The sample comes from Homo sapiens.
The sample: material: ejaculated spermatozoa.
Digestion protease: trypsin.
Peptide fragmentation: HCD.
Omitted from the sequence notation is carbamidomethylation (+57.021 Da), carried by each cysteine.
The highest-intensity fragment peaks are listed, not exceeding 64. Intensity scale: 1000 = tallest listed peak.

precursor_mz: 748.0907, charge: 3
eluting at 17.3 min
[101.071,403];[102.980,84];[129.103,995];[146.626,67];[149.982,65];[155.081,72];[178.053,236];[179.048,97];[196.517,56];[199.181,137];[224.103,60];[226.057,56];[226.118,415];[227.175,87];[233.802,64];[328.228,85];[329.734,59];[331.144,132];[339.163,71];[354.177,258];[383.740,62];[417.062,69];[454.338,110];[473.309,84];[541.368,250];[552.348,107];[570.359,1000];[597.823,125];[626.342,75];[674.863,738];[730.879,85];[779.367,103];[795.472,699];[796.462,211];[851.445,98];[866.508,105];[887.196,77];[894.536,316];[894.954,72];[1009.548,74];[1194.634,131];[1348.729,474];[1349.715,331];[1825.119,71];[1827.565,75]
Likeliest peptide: LLKVSPQQPGPSGSAPQPPKTK [secure, 99%]
Molecular formula: C100H168N28O30
Share of listed intensity explained: 76%
From protein: Axonemal dynein light intermediate polypeptide 1 (DNALI1, O14645)
Taxon: Homo sapiens
Fragment ions: 473.31 y4, 570.36 y5, 795.47 y7, 866.51 y8, 1194.63 y12, 597.82 y12++, 626.34 y13++, 1348.73 y14, 674.86 y14++, 851.45 y17++, 894.95 y18++, 227.18 b2, 454.34 b4, 541.37 b5, 383.74 b7++, 894.54 b8, 129.10 y1-H2O, 552.35 y5-H2O, 199.18 a2, 155.08 internal PG, 226.12 internal PQ, 339.16 internal PGPS, 354.18 internal PQQ, 101.07 imm(Q)